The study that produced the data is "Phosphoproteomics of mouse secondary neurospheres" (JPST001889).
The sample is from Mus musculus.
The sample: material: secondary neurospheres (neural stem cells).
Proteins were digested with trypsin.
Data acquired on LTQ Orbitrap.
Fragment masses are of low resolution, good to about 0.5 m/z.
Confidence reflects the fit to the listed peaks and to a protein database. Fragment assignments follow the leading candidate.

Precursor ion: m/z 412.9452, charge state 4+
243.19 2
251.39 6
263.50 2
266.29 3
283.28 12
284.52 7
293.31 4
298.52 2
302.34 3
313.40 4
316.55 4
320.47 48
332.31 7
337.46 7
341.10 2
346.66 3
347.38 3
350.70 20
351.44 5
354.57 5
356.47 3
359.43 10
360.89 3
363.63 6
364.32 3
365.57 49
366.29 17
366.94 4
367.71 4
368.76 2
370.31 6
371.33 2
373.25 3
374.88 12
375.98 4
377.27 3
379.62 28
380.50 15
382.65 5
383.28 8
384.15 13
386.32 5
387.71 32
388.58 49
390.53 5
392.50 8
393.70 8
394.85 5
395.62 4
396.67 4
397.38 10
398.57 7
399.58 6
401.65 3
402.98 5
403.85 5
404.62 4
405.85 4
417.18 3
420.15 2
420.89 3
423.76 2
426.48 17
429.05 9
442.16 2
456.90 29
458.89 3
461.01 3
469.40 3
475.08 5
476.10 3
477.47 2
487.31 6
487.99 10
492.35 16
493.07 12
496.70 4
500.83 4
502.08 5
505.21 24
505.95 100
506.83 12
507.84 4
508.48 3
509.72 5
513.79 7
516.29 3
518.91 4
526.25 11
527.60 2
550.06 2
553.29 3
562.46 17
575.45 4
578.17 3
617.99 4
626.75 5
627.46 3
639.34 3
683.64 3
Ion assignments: 397.38 y3; 526.25 y4; 320.47 y5^2; 426.48 y7^2; 505.95 b8^2; 562.46 b9^2; 456.90 b8-H3PO4^2; 350.70 b6-H3PO4^2 or y9-H3PO4^3; 388.58 precursor-H3PO4^4
Possible sequences:
#1 RAHHES(+79.97)PDLELHK	high
PTMs: phosphorylation on S6 | Elemental formula: C67H106N23O24P | Bonds covered: 4 of 12 | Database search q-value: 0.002 | Protein match: BUD13 homolog (Bud13, Q8R149)